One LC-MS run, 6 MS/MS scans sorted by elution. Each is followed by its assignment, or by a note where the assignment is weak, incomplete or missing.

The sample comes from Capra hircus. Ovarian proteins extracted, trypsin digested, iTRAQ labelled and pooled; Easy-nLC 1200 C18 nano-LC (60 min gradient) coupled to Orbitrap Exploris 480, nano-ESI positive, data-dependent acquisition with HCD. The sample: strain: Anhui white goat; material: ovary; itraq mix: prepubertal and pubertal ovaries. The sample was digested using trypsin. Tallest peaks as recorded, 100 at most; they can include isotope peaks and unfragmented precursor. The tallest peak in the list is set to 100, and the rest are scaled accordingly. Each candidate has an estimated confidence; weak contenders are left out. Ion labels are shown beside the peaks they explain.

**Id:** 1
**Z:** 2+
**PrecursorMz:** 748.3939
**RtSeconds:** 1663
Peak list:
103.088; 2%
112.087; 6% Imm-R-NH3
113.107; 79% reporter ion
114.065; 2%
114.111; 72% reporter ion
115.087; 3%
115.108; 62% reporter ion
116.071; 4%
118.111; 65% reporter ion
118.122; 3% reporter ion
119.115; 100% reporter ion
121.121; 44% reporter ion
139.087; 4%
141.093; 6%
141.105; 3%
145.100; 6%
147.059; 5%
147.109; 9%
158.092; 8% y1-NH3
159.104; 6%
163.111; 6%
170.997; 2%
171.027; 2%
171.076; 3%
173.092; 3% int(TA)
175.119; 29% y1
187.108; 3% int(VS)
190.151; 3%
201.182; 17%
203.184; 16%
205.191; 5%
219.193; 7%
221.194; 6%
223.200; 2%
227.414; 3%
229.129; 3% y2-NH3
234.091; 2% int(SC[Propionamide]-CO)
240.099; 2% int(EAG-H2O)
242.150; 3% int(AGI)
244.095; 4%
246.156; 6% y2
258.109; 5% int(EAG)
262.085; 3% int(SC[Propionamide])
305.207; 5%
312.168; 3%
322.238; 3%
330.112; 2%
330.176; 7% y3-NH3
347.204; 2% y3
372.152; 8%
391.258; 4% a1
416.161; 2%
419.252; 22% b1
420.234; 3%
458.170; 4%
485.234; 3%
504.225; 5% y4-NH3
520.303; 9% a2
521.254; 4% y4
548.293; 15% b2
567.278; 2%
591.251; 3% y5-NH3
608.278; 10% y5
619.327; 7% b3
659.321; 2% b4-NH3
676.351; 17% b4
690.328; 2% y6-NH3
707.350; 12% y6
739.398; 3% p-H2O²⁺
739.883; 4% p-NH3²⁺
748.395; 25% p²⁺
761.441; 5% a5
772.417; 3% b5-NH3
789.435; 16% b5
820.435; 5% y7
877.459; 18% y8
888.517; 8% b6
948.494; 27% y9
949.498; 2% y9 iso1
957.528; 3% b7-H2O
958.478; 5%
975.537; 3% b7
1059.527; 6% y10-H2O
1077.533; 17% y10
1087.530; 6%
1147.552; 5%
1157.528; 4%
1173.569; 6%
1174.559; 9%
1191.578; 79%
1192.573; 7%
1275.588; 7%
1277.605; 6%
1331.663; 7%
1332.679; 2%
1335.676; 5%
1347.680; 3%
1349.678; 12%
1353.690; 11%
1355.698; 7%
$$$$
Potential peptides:
1. [iTRAQ8plex]-NEAGIVSC[Propionamide]TAR, strong, 90%
Observed mass: 1494.773 Da
Order taken from the database: none

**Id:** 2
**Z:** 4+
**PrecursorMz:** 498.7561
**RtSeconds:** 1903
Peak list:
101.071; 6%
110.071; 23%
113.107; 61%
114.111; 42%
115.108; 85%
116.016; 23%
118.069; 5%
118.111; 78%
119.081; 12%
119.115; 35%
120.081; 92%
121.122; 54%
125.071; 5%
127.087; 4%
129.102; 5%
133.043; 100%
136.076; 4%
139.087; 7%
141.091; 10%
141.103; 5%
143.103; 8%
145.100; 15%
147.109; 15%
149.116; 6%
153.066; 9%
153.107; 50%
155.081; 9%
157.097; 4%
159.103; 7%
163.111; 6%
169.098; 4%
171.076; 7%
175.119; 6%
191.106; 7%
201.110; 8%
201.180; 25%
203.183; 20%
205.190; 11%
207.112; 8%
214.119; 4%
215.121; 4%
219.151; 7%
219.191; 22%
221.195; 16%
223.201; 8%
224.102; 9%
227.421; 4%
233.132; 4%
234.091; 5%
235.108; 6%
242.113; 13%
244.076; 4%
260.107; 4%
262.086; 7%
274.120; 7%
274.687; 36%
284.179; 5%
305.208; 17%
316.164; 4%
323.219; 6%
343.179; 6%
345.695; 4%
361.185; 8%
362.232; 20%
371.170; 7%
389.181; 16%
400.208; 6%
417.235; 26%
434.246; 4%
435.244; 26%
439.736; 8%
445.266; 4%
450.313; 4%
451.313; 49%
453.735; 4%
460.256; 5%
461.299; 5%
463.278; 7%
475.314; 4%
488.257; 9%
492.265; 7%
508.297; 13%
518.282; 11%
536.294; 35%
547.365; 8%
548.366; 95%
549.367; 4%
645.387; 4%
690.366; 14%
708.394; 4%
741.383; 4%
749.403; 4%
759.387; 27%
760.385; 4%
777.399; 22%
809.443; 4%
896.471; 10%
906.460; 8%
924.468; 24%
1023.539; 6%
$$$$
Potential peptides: unassigned
Observed mass: 1990.995 Da

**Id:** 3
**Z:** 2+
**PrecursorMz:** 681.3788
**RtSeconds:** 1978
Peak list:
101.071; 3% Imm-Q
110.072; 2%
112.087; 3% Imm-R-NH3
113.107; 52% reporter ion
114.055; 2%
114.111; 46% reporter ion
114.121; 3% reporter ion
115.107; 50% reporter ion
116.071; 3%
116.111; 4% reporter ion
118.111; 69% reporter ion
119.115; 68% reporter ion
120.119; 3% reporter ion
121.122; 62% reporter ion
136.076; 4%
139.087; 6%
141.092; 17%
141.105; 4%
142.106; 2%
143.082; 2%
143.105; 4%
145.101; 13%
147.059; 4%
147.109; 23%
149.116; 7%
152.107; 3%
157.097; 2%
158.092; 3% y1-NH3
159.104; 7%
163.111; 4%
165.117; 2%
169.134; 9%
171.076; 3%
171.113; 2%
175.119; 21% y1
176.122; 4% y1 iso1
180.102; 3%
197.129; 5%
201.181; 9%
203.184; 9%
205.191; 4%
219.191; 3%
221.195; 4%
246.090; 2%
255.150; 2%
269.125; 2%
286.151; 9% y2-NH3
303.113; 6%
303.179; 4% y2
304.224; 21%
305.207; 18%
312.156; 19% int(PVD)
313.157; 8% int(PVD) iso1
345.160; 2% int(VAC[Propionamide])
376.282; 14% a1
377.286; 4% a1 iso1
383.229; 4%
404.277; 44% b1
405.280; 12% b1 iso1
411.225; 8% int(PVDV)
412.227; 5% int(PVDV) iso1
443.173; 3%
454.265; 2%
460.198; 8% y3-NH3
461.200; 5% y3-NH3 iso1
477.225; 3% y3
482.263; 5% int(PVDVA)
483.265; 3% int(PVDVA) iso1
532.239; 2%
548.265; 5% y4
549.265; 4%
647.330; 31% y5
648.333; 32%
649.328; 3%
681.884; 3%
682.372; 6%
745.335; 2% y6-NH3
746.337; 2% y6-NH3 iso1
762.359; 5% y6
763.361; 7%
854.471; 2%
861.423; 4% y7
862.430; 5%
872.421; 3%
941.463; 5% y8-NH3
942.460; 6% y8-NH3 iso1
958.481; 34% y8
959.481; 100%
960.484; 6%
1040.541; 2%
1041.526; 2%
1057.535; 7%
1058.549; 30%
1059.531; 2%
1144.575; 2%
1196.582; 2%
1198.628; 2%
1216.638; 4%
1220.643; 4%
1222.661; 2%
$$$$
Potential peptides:
1. [iTRAQ8plex]-VPVDVAC[Propionamide]QR, strong, 90%
Observed mass: 1360.743 Da
Order taken from the database: none

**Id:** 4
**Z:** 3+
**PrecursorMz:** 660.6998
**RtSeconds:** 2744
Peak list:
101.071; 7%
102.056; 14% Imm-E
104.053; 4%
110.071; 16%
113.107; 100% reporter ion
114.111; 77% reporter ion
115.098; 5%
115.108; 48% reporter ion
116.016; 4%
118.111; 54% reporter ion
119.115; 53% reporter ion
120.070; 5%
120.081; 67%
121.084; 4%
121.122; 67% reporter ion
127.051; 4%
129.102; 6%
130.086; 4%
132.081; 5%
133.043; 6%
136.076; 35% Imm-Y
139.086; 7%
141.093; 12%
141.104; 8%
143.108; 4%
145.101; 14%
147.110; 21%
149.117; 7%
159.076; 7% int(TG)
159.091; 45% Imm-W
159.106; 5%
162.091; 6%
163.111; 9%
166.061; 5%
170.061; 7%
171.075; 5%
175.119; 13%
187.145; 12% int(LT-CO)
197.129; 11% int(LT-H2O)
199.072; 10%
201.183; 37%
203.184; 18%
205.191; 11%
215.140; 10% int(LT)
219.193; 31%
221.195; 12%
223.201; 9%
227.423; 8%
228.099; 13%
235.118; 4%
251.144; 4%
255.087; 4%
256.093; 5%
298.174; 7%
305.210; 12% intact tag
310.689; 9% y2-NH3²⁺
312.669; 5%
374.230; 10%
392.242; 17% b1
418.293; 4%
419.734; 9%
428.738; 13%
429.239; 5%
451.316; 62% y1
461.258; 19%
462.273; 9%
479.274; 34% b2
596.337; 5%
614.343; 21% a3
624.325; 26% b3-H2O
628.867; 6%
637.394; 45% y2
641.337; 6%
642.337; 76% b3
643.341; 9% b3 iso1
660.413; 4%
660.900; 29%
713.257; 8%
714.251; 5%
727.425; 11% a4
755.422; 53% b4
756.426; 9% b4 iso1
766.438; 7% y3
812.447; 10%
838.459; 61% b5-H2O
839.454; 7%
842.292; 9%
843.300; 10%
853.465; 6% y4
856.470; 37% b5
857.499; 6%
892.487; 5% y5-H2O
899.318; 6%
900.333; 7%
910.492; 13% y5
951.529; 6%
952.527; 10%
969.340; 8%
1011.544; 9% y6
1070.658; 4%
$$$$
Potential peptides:
1. [iTRAQ8plex]-SSYLTLTGSEWK[iTRAQ8plex], very strong, 99%
Observed mass: 1979.078 Da
Order taken from the database: none

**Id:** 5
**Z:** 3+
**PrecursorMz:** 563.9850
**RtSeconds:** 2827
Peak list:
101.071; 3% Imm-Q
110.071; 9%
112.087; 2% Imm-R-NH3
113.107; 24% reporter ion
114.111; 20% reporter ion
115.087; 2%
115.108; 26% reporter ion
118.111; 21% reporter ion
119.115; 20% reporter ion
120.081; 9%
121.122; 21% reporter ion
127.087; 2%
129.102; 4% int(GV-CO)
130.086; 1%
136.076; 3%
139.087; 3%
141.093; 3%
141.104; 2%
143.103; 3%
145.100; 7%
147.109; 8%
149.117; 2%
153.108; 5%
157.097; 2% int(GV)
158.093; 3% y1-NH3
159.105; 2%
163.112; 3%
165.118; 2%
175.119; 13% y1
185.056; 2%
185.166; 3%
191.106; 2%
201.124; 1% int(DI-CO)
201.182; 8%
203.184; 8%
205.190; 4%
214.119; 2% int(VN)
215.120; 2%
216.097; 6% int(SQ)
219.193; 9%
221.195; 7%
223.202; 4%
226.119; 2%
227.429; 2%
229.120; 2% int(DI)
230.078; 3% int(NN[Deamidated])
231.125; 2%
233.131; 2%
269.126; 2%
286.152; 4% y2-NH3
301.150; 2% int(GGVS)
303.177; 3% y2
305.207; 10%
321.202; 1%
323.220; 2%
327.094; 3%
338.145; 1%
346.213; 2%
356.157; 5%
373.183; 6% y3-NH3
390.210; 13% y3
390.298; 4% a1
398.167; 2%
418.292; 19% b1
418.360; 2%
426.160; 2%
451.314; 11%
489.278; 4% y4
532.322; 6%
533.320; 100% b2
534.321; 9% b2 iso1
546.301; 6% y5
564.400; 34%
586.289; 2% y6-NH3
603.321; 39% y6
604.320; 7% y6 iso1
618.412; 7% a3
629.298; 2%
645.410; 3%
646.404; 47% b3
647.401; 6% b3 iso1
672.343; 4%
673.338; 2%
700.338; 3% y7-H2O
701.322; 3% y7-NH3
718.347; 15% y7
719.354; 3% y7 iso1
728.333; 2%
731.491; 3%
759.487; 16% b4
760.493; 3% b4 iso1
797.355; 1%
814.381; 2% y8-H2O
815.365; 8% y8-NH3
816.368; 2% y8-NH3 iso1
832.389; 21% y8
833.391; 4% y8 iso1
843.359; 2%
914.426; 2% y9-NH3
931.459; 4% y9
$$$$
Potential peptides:
1. [iTRAQ8plex]-IDILVNN[Deamidated]GGVSQR, very strong, 99%
Observed mass: 1688.933 Da
Order taken from the database: none

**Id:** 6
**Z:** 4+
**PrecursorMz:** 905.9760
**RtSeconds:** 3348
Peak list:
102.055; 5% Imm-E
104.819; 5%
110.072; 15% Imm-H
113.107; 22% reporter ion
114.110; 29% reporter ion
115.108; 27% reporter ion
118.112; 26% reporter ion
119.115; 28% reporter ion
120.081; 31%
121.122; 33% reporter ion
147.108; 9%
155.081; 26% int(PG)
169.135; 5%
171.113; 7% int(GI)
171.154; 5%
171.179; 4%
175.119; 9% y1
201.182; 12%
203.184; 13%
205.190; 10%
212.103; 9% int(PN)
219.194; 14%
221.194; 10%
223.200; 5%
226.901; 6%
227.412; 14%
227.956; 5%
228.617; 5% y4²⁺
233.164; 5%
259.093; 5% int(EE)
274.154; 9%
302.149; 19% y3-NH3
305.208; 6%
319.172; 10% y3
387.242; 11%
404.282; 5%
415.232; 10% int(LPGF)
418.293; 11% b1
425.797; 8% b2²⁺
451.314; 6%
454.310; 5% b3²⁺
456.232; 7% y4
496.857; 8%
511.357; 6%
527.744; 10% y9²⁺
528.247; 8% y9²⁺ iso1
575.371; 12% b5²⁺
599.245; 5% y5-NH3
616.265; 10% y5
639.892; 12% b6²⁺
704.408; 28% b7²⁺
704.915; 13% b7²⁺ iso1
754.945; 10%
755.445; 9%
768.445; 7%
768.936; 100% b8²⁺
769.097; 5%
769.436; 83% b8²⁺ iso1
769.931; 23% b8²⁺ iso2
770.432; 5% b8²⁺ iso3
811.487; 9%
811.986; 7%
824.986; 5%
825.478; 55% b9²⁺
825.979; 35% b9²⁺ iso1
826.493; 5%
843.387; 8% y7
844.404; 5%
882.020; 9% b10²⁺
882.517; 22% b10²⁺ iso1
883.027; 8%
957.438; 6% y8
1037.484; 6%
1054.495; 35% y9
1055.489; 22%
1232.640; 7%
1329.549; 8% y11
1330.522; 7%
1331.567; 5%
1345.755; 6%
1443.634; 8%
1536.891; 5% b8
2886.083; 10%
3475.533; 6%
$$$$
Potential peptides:
1. [iTRAQ8plex]-LK[iTRAQ8plex]GIEEEEILPGFILC[Carbamidomethyl]DPNNLC[Carbamidomethyl]HSGR selected as M+2, very strong, 99%
Observed mass: 3619.875 Da (M+2 peak)
Order taken from the database: I4-E5, P11-L15, C16-D17, N20-L21, S24-G25